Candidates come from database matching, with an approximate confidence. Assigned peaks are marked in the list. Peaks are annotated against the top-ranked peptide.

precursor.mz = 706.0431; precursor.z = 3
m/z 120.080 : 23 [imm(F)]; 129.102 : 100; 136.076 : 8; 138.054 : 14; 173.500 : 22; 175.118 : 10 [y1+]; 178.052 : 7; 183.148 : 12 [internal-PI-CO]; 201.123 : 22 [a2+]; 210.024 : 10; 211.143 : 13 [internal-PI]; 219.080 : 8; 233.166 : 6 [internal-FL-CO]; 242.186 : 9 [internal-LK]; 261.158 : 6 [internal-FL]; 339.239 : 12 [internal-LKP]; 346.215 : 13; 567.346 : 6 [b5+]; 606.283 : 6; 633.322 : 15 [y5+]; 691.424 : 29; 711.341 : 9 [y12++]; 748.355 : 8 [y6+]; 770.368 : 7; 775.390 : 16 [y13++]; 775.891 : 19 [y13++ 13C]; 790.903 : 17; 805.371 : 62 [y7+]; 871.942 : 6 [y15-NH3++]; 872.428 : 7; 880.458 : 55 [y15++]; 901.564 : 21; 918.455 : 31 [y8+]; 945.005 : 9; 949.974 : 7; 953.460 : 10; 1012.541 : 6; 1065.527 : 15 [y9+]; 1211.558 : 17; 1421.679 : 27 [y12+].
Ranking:
* N[Deamidated]LKPIKPMQFLGDEETVR (prob. 90%)
Mods: deamidation on N1
Chemical formula: C94H154N24O29S
Theoretical neutral mass: 2115.1034 Da
Precursor mass error: +1.9 ppm
Share of listed intensity explained: 55%
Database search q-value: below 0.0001
Order taken from the database: N1-K3, P4-I5, P7-Q9, E14-V17

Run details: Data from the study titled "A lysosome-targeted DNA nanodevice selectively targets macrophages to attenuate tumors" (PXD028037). The biological material was derived from Mus musculus. Digestion protease: trypsin. Spectra from Orbitrap Fusion Lumos, fragmentation method HCD.